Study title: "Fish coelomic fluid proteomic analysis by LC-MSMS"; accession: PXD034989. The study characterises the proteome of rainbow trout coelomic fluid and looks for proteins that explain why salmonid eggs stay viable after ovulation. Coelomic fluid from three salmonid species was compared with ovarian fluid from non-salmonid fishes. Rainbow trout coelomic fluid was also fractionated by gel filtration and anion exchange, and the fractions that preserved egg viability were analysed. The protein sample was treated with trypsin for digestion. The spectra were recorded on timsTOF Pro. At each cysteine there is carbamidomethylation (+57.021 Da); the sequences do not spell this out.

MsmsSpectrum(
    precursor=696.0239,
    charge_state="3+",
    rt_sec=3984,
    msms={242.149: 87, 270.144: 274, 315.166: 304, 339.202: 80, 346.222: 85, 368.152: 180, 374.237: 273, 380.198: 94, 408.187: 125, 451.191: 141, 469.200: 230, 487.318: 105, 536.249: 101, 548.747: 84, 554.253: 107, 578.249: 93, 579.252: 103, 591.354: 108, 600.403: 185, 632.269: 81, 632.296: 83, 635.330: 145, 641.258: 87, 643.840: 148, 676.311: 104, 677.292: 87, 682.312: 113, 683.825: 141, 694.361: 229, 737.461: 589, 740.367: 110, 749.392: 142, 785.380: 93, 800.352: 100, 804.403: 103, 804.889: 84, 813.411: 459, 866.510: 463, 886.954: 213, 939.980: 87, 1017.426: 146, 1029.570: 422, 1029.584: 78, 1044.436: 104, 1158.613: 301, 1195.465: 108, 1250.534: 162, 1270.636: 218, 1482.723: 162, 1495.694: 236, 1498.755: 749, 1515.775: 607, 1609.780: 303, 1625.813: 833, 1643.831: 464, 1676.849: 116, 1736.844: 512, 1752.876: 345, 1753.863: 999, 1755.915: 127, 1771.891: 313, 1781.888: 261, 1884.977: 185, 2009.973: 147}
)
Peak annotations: 242.149 (internal-IQ); 315.166 (b3); 374.237 (y3); 487.318 (y4); 554.253 (b5-NH3); 600.403 (y5); 635.330 (y10-NH3++); 643.840 (y10++); 682.312 (b6-NH3); 694.361 (y11++); 737.461 (y6); 749.392 (y12-H2O++); 813.411 (y13-H2O++); 866.510 (y7); 1029.570 (y8); 1158.613 (y9); 1498.755 (y12-NH3); 1515.775 (y12); 1625.813 (y13-H2O); 1643.831 (y13); 1753.863 (y14-H2O); 1771.891 (y14); 1884.977 (y15)
What it could be:
  SNIQQQTQEYEHLLNIK (0.99)
Mods: none; Molecular formula: C90H144N26O31; Calculated mass: 2085.0491 Da; Backbone bonds with an ion: 13 of 16; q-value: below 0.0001